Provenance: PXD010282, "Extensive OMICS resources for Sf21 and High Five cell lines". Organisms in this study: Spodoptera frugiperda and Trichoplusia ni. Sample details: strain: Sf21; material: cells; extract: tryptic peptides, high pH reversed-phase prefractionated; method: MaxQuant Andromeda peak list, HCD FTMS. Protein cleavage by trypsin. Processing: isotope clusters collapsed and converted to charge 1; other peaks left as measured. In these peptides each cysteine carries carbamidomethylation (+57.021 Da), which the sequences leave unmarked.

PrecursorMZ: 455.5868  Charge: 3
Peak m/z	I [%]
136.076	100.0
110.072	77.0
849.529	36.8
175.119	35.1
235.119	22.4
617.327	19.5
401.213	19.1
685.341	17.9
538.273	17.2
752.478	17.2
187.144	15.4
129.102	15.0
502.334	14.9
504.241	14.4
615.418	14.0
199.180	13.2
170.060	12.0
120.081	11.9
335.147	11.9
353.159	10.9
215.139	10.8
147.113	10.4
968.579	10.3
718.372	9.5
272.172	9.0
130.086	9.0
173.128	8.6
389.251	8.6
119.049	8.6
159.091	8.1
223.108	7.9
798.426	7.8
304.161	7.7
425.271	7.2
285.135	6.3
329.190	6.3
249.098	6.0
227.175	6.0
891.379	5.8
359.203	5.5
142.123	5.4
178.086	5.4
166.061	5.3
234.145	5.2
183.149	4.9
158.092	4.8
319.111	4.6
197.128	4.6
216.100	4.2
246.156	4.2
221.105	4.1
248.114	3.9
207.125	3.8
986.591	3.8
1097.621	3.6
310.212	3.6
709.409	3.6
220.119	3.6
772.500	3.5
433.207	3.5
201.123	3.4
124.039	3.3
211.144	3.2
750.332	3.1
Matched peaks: 136.076 immonium Y, 110.072 immonium H, 849.529 y7, 175.119 y1, 235.119 internal HP, 752.478 y6, 187.144 internal IT-CO, 502.334 y4, 615.418 y5, 199.180 internal II-CO, 335.147 internal SQH-H2O, 353.159 internal SQH, 215.139 internal IT, 968.579 y8-H2O, 389.251 y3, 223.108 a2, 425.271 y7^2, 227.175 internal II, 158.092 y1-NH3, 197.128 internal IT-H2O, 207.125 internal HP-CO, 986.591 y8, 1097.621 y9-NH3, 750.332 b6
Proposed peptide: YSQHPHIITLR
Confidence: 0.99
Mods: none | Calculated monoisotopic mass: 1363.7361 Da | Bond coverage: 7 of 10 | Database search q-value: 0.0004 | Precursor neutral mass: 1363.739 Da | Residues the ladder does not order: Y1-Q3, T9-L10